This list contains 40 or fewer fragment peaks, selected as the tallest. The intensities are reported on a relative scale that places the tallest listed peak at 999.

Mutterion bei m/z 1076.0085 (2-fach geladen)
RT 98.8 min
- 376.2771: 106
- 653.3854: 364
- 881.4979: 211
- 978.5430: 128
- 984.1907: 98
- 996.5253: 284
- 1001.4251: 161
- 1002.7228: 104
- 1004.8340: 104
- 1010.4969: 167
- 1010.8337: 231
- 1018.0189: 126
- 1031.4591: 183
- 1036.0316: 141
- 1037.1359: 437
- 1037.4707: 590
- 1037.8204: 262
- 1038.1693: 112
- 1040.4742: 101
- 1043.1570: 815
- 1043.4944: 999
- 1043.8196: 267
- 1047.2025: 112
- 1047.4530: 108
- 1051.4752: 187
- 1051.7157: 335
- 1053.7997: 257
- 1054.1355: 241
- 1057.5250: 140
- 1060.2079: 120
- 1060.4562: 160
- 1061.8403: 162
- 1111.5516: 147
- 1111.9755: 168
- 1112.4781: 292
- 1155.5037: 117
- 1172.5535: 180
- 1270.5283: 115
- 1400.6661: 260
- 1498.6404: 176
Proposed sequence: [TMT6plex]-S[Phospho]C[Carbamidomethyl]IEQIDDIDYNK[TMT6plex]
Match confidence: probable
Close rivals: none found
Modified residues: a TMT 6/10/11-plex tag on the N-terminus, phosphorylation on S1, carbamidomethylation on C2 and a TMT 6/10/11-plex tag on K13 | Calculated monoisotopic mass: 2150.0008 Da | Mass error: +0.7 ppm | Intensity explained: 24% | Backbone bonds with an ion: 5 of 12 | Protein match: Uncharacterized protein (PF3D7_1021700, Q8IJI6) | Residues: 2146-2158 | Organism: Plasmodium falciparum | Measured neutral mass: 2150.002 Da
Explained peaks: 376.2771 is y1, 653.3854 is y3, 881.4979 is y5, 996.5253 is y6, 1040.4742 is b6, 1057.5250 is b7-H3PO4, 1111.5516 is y7, 1155.5037 is b7, 1172.5535 is b8-H3PO4, 1270.5283 is b8, 1400.6661 is b10-H3PO4, 1498.6404 is b10

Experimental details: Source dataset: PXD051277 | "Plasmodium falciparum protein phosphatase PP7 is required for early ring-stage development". The sample was prepared from Plasmodium falciparum 3D7. Conditions of this sample: strain: 3D7 DiCre PP7-HA:loxP; material: schizonts (saponin-lysed parasite pellet); medium: RPMI 1640 with Albumax II in human erythrocytes; extract: SMOAC phosphopeptide enrichment, basic reversed-phase fractionation; tmt channels: vehicle (DMSO) vs rapamycin-induced PP7 disruption, 5 each; fraction: fraction 4. Proteolytic enzyme: trypsin. The instrument was Orbitrap Eclipse, and the fragmentation method was CID.